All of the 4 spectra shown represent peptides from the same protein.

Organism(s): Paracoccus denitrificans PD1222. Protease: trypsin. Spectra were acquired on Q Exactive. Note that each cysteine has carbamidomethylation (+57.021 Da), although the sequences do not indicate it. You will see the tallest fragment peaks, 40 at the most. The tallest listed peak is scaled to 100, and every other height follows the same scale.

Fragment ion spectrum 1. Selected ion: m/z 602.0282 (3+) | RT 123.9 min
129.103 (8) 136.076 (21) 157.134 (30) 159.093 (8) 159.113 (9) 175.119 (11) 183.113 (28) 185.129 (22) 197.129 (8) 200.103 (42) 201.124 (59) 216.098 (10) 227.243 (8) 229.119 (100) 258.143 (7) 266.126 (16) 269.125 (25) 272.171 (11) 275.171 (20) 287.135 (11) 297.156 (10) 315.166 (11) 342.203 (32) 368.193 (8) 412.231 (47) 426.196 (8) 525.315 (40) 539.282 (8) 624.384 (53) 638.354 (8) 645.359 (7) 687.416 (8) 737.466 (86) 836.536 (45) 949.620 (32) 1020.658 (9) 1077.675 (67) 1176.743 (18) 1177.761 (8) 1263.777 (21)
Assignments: y2 = 275.17, y3 = 412.23, y4 = 525.32, y5 = 624.38, y6 = 737.47, y7 = 836.54, y8 = 949.62, y9 = 1020.66, y10 = 1077.68, y11 = 1176.74, y12 = 1263.78, b2 = 229.12, b3 = 342.20, y1-H2O = 129.10, y2-NH3 = 258.14, y13-H2O 2+ = 687.42, a2 = 201.12, internal IA-CO = 157.13, internal IA = 185.13, internal AQ = 200.10, internal QS = 216.10, internal HQ = 266.13, internal AQS-H2O = 269.13, internal AQS = 287.14, internal QSV-H2O = 297.16, internal QSV = 315.17
Possible sequences:
#1 LDIAQSVGALVIVLHQK | high, 99%

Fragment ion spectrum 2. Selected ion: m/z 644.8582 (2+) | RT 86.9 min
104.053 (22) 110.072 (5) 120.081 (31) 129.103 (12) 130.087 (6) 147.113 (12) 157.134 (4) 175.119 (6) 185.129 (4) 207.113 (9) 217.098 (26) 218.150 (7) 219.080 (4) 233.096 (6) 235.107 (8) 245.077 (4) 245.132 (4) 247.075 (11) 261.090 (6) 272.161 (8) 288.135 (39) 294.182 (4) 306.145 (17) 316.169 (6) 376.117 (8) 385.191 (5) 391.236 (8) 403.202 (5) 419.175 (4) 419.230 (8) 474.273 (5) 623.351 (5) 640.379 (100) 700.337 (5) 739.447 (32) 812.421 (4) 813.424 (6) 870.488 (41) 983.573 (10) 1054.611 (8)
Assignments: y1 = 175.12, y6 = 640.38, y7 = 739.45, y8 = 870.49, y9 = 983.57, y10 = 1054.61, b2 = 235.11, b3 = 306.15, b4 = 419.23, y6-NH3 = 623.35, b2-H2O = 217.10, b3-H2O = 288.14, a2 = 207.11, a4 = 391.24, internal AL-CO = 157.13, internal AL = 185.13, internal LM = 245.13, internal SAL = 272.16, internal ALM = 316.17, internal SALM = 403.20, immonium M = 104.05, immonium F = 120.08
Possible sequences:
#1 FSALMVPTGPLR | high, 99%

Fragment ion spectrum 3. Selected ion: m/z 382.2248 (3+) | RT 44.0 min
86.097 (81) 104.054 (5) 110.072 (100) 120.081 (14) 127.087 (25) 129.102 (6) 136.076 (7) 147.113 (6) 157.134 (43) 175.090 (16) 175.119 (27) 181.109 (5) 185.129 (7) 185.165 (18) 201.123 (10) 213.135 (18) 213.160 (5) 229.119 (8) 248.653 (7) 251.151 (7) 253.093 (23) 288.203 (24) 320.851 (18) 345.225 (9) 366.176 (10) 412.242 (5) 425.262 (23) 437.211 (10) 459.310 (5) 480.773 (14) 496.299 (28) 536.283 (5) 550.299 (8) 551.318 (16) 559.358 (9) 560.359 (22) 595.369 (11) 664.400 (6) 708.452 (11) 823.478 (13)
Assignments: y1 = 175.12, y2 = 288.20, y3 = 425.26, y3 2+ = 213.14, y4 = 496.30, y4 2+ = 248.65, y5 = 595.37, y6 = 708.45, y7 = 823.48, y7 2+ = 412.24, y8 2+ = 480.77, y8 3+ = 320.85, b2 = 185.13, b4 = 437.21, b5 = 550.30, a2 = 157.13, internal LV-CO = 185.17, internal DL-CO = 201.12, internal LV = 213.16, internal DL = 229.12, internal LH = 251.15, internal HD = 253.09, internal LHD = 366.18, immonium L/I = 86.10, immonium H = 110.07
Possible sequences:
#1 ALHDLVAHLR | high, 99%

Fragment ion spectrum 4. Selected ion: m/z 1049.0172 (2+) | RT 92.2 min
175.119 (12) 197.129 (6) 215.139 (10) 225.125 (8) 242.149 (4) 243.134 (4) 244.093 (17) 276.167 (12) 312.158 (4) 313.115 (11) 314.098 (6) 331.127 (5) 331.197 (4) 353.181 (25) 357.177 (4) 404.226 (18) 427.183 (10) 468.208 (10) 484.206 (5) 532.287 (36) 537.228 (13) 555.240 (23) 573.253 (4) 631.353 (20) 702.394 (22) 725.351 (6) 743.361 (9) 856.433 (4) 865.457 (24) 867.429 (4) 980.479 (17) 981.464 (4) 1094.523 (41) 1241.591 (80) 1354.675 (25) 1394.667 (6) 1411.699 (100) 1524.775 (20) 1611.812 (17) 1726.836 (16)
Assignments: y1 = 175.12, y2 = 276.17, y3 = 404.23, y4 = 532.29, y5 = 631.35, y6 = 702.39, y7 = 865.46, y8 = 980.48, y9 = 1094.52, y10 = 1241.59, y11 = 1354.68, y12 = 1411.70, y13 = 1524.78, y14 = 1611.81, y15 = 1726.84, b2 = 243.13, b5 = 573.25, b7 = 743.36, y12-NH3 = 1394.67, b2-H2O = 225.13, b3-H2O = 353.18, b4-H2O = 468.21, b5-H2O = 555.24, b7-H2O = 725.35, a2 = 215.14, internal LQ = 242.15, internal QD = 244.09, internal QDS-H2O = 313.12, internal QDS = 331.13, internal LQD = 357.18
Possible sequences:
#1 ELQDSLGLFNDYAVQQTR | high, 99%

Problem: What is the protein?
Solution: CHAD domain containing protein (Pden_0072, A1AY45).

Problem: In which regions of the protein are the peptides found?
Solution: ALHDLVAHLR (158-167), FSALMVPTGPLR (268-279), ELQDSLGLFNDYAVQQTR (423-440), LDIAQSVGALVIVLHQK (455-471).

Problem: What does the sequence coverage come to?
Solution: Of 505 residues, they cover 57 (11%).